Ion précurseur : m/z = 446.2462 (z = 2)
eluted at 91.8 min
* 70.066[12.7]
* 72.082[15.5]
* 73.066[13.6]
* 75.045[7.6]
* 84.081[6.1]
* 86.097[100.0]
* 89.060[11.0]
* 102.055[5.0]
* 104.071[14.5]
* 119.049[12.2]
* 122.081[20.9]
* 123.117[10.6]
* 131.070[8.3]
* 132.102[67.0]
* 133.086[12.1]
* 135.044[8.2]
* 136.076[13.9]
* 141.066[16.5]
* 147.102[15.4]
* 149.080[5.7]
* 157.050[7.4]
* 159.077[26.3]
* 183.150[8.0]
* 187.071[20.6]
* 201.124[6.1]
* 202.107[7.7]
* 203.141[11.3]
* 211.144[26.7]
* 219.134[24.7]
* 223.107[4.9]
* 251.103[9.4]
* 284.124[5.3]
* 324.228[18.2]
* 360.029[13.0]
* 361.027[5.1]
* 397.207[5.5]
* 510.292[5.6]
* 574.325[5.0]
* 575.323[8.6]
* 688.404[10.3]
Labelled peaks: 132.10 (y_1 +L), 219.13 (y_2 +S), 187.07 (b_2 +GE), 284.12 (b_3 +P), 397.21 (b_4 +L), 510.29 (b_5 +I), 201.12 (y_2-H2O), 159.08 (a_2), 183.15 (internal PL-CO), 211.14 (internal PL), 223.11 (internal YS-CO), 251.10 (internal YS), 324.23 (internal PLI), 574.33 (internal PLIYS), 70.07 (imm. P), 86.10 (imm. L/I), 102.06 (imm. E), 136.08 (imm. Y)
Assignment: GEPLIYSL (confidence 99%)
Chemical formula: C42H66N8O13 | Mass error: +3.3 ppm | Share of listed intensity explained: 60% | Bond coverage: 6 of 7 | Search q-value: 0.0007 | Protein match: Aladin (AAAS, Q9NRG9) | Taxon: Homo sapiens | Observed mass: 890.478 Da

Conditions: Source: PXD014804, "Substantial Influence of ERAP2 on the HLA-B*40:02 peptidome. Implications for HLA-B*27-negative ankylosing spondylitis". Origin (species): Homo sapiens. Experimental condition: strain: HMy2.C1R transfected with HLA-B*40:02; material: B lymphoblastoid cells; extract: HLA class I-bound peptides (W6/32 immunoaffinity, acid elution). No protease was added before measurement. Spectra were acquired by HCD fragmentation; the instrument was Q Exactive.